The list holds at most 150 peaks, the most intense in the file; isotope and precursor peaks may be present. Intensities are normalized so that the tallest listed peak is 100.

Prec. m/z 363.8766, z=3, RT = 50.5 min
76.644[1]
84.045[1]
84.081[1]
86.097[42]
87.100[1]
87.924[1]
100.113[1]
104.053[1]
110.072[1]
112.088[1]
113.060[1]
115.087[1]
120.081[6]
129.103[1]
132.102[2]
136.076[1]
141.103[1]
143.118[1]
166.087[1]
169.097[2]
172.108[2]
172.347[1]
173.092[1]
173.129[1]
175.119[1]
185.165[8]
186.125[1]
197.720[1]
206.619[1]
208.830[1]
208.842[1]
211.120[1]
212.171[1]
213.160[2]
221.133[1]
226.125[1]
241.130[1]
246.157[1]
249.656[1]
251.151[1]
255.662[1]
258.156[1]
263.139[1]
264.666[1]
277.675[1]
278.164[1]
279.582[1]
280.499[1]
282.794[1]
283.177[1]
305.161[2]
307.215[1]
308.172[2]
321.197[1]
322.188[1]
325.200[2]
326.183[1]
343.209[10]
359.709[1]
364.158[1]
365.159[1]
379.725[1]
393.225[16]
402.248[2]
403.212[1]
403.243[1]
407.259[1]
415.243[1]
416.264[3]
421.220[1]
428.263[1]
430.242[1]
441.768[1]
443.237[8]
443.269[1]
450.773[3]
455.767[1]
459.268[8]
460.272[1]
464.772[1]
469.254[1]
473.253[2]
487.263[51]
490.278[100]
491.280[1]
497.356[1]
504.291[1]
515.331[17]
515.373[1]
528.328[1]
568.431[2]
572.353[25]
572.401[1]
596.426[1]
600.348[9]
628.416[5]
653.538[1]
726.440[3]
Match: TRATGIPARF
Conf.: very strong
Molecular formula: C48H80N16O13; Theoretical neutral mass: 1088.6091 Da; Mass error: -1.0 ppm; Cleavages seen: 7 of 9; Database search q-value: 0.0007; Observed mass: 1088.608 Da
Identified fragments:
86.097 imm L/I
87.100 imm L/I 13C
112.088 imm R-NH3
120.081 imm F
141.103 internal PA-CO
166.087 y1
169.097 internal PA
173.092 internal AT
206.619 b4-H2O++
241.130 b2-NH3
258.156 b2
305.161 y2-NH3
322.188 y2
325.200 internal PAR
393.225 y3
402.248 a4
430.242 b4
459.268 a5
460.272 a5 13C
469.254 b5-H2O
473.253 y4-NH3
487.263 b5
490.278 y4
491.280 y4 13C
572.353 a6
600.348 b6

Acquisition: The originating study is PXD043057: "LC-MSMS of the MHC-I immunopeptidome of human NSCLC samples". Sample: Homo sapiens. The sample: material: lung tumor tissue; clinical group: non-small cell lung carcinoma; extract: MHC class I immunoprecipitation (W6/32), eluted peptides. These peptides were analyzed without prior protease digestion. Tandem mass spectra were obtained on orbitrap.